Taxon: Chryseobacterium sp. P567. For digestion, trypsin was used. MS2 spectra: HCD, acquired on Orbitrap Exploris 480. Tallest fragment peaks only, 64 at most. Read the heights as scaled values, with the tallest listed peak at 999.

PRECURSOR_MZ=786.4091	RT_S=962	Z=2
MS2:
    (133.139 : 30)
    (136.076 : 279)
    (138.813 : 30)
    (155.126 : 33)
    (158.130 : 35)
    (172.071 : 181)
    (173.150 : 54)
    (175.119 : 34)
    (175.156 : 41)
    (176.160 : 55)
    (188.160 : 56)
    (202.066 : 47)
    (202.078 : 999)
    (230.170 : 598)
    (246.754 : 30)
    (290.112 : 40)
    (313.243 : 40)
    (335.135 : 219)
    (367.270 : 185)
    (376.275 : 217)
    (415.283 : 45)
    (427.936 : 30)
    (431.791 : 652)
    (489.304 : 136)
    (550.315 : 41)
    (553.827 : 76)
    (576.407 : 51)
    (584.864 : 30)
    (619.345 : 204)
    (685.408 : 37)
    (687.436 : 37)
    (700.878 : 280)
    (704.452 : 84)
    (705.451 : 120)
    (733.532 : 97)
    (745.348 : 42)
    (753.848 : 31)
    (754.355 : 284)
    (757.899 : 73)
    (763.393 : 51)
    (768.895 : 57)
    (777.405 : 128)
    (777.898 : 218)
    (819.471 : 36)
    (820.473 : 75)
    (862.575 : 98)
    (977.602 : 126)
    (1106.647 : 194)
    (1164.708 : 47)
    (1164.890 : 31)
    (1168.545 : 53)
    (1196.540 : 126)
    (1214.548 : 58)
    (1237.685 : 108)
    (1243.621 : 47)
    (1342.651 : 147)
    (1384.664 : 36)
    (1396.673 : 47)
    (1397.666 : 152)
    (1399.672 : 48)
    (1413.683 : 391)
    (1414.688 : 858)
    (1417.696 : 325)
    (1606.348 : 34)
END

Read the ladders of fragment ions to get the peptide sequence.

With a charge of 2+, the precursor at m/z 786.4091 amounts to 1570.804 Da as a neutral molecule.

y series, C-terminal residue first, counted from water plus a proton (19.018):
y1 376.275: +357.257 = K(+229.16)
y2 733.532: +357.257 = K(+229.16)
y3 862.575: +129.043 = E
y4 977.602: +115.027 = D
y5 1106.647: +129.045 = E
y6 1237.685: +131.038 = M
Mass difference, last y ion to MH+: 334.13 = a gap (residues unknown)

b series, read from the N-terminus, starting from a proton (1.007):
b2 172.071: +171.064 = a gap that may be G + N (this step gives no order)
b3 335.135: +163.064 = Y
b ion 1196.540: +861.405 = a gap (residues unknown)
Delta (MH+ - H2O - last b): 357.26 = K(+229.16)

These steps get as far as (171.064 Da)YMEDEK(+229.16)K(+229.16), leaving the gaps open.

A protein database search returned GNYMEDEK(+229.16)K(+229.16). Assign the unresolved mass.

171.064 = GN (calculated 171.064)
Total: 1570.807 Da calculated, 1570.804 Da from the precursor.

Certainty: 99%
Peak assignments:
230.170,intact tag
700.878,y7(2+)
136.076,imm Y
335.135,b3
777.898,precursor-NH3(2+)
376.275,y1
619.345,y6(2+)
1106.647,y5
172.071,b2
489.304,y4(2+)
777.405,precursor-H2O(2+)
1196.540,b8
977.602,y4
1237.685,y6
862.575,y3
733.532,y2
553.827,y5(2+)
757.899,y8(2+)
1168.545,a8